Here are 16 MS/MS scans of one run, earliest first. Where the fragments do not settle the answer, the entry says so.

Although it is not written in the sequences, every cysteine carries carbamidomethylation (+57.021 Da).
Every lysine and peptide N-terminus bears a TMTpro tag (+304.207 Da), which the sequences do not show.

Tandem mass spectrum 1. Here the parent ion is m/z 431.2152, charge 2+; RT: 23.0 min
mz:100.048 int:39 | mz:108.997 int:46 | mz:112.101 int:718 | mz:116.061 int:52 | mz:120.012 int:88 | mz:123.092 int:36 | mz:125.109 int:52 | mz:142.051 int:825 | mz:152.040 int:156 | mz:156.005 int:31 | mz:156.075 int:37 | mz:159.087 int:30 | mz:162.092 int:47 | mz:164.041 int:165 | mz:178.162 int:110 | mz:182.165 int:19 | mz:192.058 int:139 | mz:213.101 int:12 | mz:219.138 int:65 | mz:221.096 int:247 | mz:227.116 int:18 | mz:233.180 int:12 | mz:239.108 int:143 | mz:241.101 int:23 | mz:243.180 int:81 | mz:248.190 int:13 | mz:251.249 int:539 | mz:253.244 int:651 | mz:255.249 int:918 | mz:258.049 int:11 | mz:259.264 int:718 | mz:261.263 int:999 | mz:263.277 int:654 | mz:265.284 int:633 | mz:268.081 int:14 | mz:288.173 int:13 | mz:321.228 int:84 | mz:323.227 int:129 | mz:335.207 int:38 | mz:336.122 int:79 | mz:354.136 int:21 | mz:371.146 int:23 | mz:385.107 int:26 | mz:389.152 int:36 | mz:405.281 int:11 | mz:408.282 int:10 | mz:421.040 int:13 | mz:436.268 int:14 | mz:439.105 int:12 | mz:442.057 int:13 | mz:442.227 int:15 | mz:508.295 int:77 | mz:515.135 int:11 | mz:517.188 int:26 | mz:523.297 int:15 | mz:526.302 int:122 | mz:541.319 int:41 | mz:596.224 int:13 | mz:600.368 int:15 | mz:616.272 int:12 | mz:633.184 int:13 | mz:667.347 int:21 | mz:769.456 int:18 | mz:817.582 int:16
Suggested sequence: unidentified
Precursor neutral mass: 860.416 Da

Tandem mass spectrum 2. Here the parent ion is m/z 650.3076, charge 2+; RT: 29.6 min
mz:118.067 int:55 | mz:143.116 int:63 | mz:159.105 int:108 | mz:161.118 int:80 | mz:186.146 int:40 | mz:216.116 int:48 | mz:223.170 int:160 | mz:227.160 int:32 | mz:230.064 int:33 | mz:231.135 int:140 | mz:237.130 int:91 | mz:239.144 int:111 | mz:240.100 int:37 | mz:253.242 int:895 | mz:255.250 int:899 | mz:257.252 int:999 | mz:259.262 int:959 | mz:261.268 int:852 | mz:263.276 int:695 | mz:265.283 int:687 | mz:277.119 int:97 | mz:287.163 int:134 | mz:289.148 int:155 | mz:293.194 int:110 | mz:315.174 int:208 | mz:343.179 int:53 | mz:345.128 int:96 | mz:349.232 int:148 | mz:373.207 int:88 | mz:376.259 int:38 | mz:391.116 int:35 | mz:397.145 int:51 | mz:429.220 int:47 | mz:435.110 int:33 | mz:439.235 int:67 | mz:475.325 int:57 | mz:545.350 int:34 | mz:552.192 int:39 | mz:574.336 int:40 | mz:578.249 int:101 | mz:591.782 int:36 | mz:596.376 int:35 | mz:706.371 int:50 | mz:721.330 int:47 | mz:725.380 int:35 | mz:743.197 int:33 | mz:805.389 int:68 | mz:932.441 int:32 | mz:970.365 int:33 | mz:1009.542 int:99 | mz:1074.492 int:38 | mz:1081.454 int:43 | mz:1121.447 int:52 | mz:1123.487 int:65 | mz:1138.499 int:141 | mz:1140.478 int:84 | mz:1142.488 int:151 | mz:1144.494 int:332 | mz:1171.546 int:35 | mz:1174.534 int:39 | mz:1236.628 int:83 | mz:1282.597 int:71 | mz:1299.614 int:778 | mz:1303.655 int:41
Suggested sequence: unknown
Precursor neutral mass: 1298.601 Da

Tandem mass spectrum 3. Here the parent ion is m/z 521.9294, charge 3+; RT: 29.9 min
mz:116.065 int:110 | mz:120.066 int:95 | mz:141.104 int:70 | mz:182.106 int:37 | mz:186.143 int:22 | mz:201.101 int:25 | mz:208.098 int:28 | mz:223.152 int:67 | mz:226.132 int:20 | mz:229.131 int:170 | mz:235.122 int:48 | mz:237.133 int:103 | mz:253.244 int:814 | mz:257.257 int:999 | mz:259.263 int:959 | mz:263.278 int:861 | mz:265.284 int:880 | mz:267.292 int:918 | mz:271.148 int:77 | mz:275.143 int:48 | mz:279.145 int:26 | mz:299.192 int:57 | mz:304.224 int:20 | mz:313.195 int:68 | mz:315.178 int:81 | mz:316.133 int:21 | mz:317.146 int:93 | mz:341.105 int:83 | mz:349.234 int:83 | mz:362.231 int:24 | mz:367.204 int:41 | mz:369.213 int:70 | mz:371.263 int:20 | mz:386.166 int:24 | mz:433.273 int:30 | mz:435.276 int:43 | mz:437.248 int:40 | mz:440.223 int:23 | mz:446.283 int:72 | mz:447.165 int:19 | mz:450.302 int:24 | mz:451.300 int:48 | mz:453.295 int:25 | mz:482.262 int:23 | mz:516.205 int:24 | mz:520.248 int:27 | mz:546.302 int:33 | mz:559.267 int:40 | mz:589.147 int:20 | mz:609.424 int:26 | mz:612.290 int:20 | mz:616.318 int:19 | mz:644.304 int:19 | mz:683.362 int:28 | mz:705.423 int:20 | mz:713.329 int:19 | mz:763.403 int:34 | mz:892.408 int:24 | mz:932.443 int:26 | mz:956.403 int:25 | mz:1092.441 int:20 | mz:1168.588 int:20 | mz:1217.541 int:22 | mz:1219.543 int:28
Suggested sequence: no reliable match
Precursor neutral mass: 1562.766 Da

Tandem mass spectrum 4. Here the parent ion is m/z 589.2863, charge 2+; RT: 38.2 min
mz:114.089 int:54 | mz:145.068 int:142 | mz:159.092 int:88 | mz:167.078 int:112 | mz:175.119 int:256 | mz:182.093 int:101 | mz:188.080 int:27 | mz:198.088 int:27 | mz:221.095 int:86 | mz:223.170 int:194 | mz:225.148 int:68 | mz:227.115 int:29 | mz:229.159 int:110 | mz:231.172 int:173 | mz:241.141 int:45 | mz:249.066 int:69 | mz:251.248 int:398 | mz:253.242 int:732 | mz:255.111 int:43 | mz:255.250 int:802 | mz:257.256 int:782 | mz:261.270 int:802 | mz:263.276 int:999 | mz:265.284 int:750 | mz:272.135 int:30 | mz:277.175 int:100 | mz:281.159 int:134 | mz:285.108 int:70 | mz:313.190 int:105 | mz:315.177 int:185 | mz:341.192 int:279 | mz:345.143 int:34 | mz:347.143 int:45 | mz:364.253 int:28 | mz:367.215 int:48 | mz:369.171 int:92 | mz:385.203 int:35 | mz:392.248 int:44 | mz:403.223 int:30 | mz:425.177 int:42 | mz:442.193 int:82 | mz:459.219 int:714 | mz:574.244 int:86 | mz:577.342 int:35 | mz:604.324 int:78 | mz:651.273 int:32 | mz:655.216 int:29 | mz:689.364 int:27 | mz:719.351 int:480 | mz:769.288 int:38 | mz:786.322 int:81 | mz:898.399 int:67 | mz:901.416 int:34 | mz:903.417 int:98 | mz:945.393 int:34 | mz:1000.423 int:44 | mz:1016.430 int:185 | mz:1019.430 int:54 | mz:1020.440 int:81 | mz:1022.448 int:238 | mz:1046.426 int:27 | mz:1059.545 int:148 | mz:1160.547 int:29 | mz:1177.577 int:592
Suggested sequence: no peptide assigned
Precursor neutral mass: 1176.558 Da

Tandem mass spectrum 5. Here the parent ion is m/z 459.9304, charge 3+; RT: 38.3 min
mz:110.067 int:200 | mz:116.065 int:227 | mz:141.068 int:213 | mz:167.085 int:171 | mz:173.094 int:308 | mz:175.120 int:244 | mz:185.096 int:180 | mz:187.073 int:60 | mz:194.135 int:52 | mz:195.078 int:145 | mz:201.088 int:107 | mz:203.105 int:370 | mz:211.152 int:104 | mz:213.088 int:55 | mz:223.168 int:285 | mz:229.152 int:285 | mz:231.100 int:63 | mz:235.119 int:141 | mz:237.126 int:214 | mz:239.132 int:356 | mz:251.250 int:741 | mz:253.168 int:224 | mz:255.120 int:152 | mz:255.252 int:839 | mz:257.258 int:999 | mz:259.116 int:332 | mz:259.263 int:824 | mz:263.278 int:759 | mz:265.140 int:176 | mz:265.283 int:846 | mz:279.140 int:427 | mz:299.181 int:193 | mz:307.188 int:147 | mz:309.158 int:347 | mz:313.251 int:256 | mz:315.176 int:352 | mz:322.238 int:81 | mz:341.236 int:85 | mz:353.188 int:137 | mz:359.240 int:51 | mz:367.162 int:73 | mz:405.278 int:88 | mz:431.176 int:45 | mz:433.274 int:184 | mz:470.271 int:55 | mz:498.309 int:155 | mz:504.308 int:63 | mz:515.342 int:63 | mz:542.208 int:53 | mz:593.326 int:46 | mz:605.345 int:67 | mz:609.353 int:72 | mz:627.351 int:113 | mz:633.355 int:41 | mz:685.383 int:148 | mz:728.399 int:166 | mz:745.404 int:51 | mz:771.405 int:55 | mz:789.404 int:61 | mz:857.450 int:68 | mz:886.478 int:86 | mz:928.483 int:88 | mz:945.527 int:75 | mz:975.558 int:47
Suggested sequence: QAETEALRR
How sure: 65%
Lower-ranked matches: nothing close
Precursor neutral mass: 1376.769 Da
Peak labels: 175.120 [y1], 515.342 [y4], 945.527 [y8], 433.274 [b1], 504.308 [b2], 633.355 [b3], 498.309 [y4-17], 627.351 [y5-17], 728.399 [y6-17], 857.450 [y7-17], 928.483 [y8-17], 593.326 [b8-18^2+], 405.278 [a1]

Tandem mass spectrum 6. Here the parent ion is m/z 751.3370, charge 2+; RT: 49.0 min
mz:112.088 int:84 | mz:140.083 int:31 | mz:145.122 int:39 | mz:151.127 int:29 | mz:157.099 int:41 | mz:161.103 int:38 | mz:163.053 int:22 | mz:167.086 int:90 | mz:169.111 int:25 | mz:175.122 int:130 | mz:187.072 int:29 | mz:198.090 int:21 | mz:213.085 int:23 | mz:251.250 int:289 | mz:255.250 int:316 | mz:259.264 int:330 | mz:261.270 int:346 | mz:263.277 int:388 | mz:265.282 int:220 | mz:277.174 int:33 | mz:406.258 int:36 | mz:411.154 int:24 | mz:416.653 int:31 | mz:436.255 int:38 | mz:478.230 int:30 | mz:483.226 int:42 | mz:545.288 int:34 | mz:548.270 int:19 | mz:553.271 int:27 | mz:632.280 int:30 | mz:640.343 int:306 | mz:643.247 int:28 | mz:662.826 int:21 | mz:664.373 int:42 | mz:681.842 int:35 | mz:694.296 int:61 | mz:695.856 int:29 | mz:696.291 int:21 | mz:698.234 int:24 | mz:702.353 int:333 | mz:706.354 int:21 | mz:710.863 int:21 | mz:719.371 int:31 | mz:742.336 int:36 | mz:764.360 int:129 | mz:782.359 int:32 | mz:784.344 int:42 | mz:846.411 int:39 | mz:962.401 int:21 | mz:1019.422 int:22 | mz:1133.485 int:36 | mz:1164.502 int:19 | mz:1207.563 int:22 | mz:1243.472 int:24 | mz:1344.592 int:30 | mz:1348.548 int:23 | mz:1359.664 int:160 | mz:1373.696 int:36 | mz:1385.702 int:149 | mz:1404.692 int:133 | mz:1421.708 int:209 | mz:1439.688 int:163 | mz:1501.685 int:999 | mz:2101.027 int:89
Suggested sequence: no confident match
Precursor neutral mass: 1500.659 Da

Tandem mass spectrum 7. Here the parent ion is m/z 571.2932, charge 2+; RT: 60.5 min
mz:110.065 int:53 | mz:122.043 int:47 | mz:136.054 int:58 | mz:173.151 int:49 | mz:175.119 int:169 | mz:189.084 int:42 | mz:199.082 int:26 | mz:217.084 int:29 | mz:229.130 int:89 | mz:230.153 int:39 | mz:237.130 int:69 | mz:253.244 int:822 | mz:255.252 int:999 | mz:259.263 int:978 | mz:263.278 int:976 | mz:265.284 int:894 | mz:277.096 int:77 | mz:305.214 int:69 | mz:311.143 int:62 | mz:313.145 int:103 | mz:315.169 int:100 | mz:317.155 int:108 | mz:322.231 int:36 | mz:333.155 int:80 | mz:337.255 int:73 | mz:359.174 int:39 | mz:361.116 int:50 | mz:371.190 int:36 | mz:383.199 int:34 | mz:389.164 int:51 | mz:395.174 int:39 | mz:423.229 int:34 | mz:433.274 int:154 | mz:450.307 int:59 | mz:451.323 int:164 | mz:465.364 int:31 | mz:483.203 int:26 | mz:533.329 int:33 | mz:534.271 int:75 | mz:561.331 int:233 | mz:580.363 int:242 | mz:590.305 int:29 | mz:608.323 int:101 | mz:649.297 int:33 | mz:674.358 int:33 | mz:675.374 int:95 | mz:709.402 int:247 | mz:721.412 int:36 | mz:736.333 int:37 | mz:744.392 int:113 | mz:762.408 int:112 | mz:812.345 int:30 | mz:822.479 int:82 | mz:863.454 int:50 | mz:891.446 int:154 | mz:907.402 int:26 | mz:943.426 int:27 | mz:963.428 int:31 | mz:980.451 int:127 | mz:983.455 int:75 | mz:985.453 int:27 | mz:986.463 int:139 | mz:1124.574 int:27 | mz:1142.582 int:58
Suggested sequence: TSDLMDR
How sure: 85%
Lower-ranked matches: nothing close
Chemical formula: C40[13C]7H81N11[15N]2O17S; Monoisotopic mass: 1140.5770 Da; Precursor mass error: -4.5 ppm; Precursor neutral mass: 1140.572 Da
Peak labels: 175.119 [y1], 534.271 [y4], 649.297 [y5], 736.333 [y6], 608.323 [b3], 721.412 [b4], 590.305 [b3-18], 305.214 [cleaved tag]
Likely co-fragmented peptide: QQNSELEEK [z=3] - 451.323 [y1], 561.331 [b2], 580.363 [y2], 675.374 [b3], 709.402 [y3], 762.408 [b4], 891.446 [b5]

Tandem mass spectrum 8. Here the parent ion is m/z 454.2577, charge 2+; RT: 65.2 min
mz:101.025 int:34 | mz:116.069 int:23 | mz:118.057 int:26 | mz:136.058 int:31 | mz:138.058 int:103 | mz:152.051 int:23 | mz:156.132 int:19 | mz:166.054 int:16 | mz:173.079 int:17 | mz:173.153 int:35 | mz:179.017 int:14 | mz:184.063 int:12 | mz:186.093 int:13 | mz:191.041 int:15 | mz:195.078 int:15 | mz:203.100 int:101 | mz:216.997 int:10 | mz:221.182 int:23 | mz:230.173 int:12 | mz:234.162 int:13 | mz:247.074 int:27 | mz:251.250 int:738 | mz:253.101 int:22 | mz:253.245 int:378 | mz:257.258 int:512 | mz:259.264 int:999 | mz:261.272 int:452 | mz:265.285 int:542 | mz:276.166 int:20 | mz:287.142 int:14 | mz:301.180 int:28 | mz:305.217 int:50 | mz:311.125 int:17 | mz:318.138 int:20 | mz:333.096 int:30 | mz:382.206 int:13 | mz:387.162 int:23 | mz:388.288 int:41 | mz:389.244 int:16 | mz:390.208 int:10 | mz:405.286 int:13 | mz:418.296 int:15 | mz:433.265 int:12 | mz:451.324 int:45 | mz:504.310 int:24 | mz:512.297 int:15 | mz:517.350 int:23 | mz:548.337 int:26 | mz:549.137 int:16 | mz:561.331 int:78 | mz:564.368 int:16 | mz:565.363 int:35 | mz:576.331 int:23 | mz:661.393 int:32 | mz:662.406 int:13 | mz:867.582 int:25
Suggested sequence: no confident match
Precursor neutral mass: 906.501 Da

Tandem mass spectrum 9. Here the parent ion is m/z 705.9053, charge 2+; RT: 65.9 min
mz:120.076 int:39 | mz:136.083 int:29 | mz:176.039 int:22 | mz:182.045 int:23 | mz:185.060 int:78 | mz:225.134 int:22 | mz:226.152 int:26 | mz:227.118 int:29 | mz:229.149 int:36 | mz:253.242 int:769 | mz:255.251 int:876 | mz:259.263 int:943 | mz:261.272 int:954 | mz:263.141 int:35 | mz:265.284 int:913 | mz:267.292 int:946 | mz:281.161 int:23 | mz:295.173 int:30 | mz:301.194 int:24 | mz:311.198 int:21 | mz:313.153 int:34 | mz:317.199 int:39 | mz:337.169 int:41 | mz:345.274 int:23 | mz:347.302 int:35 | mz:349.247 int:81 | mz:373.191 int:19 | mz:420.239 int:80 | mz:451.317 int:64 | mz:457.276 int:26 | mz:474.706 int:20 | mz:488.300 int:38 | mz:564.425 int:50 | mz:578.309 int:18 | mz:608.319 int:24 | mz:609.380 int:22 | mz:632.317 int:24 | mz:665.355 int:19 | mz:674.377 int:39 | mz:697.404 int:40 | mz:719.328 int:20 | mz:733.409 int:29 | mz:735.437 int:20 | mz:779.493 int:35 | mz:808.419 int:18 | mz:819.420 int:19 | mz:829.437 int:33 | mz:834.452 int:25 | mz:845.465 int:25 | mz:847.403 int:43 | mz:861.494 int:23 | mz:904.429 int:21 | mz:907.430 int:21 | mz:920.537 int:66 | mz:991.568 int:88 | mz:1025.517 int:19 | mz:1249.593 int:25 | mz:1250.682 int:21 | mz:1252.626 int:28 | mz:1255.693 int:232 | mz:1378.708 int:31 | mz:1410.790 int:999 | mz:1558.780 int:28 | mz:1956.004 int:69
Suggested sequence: DPDSQIK
How sure: 30%
Lower-ranked matches: nothing close
Precursor neutral mass: 1409.796 Da
Peak labels: 451.317 [y1], 779.493 [y4], 991.568 [y6], 420.239 [b1], 632.317 [b3], 847.403 [b5], 1410.790 [precursor]

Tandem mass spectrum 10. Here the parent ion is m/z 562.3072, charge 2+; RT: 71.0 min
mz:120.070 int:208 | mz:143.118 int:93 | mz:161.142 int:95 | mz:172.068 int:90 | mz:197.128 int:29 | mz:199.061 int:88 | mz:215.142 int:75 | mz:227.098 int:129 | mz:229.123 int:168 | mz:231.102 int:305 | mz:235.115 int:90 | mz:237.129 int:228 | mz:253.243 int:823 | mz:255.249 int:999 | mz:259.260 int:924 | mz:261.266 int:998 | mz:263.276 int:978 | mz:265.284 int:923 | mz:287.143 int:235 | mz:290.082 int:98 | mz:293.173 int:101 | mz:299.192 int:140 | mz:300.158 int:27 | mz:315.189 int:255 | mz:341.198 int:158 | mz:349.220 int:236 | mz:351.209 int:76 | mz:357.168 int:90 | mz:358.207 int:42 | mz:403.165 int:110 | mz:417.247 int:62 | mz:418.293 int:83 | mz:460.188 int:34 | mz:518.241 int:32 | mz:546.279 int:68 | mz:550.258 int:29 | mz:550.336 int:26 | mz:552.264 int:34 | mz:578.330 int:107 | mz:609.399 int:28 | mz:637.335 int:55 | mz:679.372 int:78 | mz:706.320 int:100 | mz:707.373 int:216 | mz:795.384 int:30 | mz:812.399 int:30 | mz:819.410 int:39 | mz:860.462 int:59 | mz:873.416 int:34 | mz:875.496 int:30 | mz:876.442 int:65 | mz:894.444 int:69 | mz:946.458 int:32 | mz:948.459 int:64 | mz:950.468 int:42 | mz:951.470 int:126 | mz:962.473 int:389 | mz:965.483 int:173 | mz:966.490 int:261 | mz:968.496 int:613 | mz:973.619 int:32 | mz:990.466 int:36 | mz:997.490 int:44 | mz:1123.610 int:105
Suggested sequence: unassigned
Precursor neutral mass: 1122.600 Da

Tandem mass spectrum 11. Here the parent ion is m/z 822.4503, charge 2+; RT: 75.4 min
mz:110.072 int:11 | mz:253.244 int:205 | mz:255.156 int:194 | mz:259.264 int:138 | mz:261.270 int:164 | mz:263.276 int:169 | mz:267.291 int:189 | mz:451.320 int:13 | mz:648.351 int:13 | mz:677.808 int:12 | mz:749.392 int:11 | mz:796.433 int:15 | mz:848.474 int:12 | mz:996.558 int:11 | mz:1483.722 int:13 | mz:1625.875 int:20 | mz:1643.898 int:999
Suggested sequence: unidentified
Precursor neutral mass: 1642.886 Da

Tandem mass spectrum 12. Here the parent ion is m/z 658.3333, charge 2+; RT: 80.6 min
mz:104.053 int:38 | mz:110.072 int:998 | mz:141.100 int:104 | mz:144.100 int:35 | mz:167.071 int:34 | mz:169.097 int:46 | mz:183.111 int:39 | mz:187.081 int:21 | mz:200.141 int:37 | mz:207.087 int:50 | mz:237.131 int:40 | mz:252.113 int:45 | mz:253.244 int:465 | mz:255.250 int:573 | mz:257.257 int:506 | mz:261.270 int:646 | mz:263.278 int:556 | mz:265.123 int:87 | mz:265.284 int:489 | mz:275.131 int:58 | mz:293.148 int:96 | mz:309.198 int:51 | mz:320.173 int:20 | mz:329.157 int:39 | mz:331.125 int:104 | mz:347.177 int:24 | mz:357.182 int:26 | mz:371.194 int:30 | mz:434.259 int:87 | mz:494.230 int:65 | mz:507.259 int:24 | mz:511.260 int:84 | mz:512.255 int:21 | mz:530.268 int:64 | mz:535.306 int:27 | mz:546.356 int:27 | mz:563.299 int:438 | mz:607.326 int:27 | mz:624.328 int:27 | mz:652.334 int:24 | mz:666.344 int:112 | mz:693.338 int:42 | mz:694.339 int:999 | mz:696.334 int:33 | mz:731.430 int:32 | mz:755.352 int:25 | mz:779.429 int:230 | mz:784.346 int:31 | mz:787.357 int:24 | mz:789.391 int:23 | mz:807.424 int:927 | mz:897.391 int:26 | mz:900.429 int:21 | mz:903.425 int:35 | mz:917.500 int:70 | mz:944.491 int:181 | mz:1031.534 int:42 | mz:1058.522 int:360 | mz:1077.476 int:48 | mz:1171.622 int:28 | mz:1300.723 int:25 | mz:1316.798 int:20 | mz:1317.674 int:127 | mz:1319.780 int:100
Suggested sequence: none found
Precursor neutral mass: 1314.652 Da

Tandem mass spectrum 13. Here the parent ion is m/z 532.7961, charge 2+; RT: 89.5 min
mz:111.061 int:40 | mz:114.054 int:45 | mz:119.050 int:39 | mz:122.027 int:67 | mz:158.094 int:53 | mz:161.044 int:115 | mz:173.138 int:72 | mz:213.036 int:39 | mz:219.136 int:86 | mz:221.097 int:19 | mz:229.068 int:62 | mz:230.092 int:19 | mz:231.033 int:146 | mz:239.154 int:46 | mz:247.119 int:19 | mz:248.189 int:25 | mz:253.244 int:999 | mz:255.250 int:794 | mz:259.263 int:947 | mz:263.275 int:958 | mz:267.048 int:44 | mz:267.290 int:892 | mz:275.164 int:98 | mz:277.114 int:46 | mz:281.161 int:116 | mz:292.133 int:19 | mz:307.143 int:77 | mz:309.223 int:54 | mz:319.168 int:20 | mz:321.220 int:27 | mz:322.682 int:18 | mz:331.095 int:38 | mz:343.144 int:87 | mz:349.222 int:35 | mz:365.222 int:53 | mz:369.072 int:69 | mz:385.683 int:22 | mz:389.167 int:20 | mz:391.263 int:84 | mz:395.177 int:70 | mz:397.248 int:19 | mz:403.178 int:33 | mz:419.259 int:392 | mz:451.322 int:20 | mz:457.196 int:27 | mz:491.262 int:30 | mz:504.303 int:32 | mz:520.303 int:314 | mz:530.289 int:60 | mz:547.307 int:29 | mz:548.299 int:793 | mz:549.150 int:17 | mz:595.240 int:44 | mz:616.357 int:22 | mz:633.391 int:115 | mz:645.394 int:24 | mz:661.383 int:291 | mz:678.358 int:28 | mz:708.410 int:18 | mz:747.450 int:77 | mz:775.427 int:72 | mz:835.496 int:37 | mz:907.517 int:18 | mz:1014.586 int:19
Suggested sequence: none found
Precursor neutral mass: 1063.578 Da

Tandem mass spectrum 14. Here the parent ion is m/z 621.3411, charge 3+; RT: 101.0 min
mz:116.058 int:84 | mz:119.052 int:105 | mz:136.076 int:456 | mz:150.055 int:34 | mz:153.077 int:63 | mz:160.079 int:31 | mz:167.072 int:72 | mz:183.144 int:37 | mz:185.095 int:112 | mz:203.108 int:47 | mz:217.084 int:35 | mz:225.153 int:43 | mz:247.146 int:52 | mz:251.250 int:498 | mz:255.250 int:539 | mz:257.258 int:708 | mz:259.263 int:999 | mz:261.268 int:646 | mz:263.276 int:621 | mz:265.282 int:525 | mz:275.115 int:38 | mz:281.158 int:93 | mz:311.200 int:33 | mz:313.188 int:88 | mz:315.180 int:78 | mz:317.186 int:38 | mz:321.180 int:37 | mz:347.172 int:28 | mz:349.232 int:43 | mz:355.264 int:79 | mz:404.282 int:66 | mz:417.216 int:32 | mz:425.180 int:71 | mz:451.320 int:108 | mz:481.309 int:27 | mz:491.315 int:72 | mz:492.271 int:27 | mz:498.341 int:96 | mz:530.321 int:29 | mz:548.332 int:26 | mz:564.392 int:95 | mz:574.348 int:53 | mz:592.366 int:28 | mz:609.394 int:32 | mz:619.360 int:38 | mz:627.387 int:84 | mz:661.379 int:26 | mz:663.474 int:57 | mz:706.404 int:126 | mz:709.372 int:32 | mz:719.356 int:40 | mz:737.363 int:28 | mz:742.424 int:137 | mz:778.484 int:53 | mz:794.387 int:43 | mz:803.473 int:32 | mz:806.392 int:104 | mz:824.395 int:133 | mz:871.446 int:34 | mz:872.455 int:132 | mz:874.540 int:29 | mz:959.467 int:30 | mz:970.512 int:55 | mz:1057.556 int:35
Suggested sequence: no peptide assigned
Precursor neutral mass: 1861.001 Da
Part of the spectrum fits: VSTNPSVEDEPLLR [z=3] - 491.315 [b2], 498.341 [y4], 592.366 [b3], 627.387 [y5], 706.404 [b4], 871.446 [y7], 1057.556 [y9]

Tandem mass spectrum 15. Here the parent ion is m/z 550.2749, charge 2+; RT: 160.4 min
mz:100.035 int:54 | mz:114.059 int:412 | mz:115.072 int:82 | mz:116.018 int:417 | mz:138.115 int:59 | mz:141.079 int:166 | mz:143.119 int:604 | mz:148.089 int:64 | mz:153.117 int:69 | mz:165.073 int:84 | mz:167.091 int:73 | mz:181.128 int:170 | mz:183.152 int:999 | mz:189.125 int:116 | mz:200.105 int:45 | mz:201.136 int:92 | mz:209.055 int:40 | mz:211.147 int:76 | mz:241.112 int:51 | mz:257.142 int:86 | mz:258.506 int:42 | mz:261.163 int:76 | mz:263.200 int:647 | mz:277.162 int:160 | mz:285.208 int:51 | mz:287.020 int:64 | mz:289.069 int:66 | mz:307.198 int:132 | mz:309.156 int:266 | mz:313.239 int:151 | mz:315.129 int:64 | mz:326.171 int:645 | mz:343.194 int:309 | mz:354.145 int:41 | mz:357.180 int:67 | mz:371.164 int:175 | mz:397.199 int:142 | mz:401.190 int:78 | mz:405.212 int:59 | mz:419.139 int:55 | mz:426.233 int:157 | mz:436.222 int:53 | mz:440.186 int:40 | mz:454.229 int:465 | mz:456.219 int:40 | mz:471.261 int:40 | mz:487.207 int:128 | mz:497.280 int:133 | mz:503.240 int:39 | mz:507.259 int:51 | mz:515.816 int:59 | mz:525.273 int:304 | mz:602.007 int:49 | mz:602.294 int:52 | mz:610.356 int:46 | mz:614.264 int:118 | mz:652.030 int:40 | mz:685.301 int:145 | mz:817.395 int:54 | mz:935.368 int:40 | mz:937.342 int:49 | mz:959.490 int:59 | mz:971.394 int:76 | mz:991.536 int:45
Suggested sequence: none found
Precursor neutral mass: 1098.535 Da

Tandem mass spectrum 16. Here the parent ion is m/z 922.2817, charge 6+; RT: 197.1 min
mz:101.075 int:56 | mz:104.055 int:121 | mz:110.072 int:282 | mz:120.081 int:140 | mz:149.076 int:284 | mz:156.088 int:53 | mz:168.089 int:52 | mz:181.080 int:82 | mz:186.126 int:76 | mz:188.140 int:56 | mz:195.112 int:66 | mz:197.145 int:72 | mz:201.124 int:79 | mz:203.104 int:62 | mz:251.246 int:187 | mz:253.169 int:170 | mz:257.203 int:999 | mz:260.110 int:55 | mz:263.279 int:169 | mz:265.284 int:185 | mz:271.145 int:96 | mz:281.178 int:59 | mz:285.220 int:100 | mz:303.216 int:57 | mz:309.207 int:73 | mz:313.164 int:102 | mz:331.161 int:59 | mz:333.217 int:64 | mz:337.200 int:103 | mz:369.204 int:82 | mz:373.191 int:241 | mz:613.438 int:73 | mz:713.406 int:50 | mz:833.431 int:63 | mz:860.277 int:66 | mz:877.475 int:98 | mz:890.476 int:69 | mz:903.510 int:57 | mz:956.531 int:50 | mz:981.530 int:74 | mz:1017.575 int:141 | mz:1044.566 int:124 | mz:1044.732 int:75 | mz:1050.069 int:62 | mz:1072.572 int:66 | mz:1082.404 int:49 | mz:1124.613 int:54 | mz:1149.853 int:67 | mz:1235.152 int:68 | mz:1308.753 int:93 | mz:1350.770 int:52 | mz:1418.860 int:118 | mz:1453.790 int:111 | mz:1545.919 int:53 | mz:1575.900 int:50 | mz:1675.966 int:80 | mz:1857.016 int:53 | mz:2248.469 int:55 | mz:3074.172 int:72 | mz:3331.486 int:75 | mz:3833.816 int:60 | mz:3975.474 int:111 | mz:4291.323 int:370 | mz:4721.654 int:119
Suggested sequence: no reliable match
Precursor neutral mass: 5527.647 Da

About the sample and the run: The sample was taken from Cricetulus griseus. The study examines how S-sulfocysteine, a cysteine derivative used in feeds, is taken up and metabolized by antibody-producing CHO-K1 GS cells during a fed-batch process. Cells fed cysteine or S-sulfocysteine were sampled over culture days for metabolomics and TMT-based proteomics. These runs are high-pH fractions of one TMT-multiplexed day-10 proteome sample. Conditions of this sample: run type: fraction series; strain: CHO-K1 GS; material: cells; extract: tryptic peptides, high pH reversed-phase fraction; fraction: fraction 1. Peptides were generated by digestion with trypsin. The instrument was timsTOF Pro.